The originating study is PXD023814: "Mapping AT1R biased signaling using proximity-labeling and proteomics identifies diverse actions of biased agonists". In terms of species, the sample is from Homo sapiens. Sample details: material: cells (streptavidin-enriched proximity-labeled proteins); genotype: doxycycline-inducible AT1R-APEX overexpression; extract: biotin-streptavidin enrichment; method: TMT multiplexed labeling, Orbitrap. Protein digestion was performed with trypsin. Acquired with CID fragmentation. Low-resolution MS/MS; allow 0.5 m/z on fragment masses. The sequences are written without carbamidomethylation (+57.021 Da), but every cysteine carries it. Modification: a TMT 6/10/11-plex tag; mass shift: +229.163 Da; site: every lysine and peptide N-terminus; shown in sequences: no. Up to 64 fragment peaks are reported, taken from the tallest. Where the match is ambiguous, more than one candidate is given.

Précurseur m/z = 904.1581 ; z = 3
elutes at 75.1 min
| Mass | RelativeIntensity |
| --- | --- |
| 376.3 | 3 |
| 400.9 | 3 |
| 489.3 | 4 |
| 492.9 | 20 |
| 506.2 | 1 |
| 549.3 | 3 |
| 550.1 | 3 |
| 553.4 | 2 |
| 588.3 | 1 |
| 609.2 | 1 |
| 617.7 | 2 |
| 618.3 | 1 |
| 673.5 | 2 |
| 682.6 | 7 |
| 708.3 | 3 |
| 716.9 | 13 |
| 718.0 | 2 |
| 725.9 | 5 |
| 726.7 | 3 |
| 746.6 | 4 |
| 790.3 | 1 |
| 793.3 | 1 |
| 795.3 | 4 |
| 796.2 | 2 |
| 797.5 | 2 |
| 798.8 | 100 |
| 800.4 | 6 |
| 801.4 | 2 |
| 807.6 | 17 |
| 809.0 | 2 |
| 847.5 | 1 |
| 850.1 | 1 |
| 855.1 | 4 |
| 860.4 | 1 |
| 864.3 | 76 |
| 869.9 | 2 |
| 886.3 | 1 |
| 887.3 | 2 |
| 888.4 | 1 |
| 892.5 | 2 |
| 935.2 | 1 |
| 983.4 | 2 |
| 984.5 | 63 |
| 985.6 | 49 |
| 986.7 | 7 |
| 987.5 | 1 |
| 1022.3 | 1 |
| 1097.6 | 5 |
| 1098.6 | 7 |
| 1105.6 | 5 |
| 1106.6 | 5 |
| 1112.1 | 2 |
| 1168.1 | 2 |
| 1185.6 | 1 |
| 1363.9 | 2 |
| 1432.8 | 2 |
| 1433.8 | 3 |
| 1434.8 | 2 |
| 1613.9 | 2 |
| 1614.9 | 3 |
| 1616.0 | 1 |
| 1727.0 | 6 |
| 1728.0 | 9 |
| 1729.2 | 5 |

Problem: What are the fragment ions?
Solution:
y1 376.3
y2 489.3
y5 800.4
y5^2+ 400.9
y7 984.5
y7^2+ 492.9
y8 1097.6
y8^2+ 549.3
b2 506.2
b4 708.3
b5 795.3
b8 1105.6
b10^2+ 682.6
b11^2+ 725.9
b12^2+ 807.6
b13 1727.0
b13^2+ 864.3
b11-H2O^2+ 716.9
b12-H2O^2+ 798.8
b5 iso1 796.2
y5 iso1 801.4
y7 iso1 985.6

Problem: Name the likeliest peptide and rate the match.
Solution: LYTTSPNVEESYLPSPDVLK (very strong)

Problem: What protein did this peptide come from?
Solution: Inactive phospholipase C-like protein 2 (PLCL2, Q9UPR0), residues 543 to 562.